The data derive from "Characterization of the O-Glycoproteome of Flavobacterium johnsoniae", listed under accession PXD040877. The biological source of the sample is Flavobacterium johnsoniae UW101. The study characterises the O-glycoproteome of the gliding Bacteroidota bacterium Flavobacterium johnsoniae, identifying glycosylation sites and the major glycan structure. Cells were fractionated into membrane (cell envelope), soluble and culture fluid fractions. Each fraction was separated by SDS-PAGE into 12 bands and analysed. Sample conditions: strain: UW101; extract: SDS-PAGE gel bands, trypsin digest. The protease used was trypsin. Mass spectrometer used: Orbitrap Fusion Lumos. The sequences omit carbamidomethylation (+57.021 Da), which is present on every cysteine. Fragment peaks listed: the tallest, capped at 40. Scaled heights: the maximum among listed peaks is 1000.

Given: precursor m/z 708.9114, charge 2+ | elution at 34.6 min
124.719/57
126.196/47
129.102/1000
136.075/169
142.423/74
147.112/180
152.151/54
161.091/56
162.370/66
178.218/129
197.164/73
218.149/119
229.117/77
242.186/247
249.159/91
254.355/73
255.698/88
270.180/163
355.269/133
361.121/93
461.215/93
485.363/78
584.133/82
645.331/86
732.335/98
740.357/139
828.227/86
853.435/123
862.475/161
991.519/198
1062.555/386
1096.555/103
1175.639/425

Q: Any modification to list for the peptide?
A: No reportable modification.

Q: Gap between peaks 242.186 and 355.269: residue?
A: Subtraction gives 113.083, which matches the residue mass of leucine or isoleucine (L/I) (113.084).

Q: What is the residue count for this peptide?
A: Its length is 13 residues.

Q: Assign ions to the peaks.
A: [(147.112, "y1 +K"), (218.149, "y2 +A"), (862.475, "y8"), (991.519, "y9 +E"), (1062.555, "y10 +A"), (1175.639, "y11 +I"), (242.186, "b2 +IK"), (355.269, "b3 +I"), (129.102, "y1-H2O"), (461.215, "int(AFNQ)")]

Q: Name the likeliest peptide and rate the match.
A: IKIAEAFNQAIAK - 0.99

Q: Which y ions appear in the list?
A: y1, y2, y8, y9, y10 and y11.

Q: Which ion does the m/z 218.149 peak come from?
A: The peak at m/z 218.149 is y2: the last 2 residues (AK), charge 1+.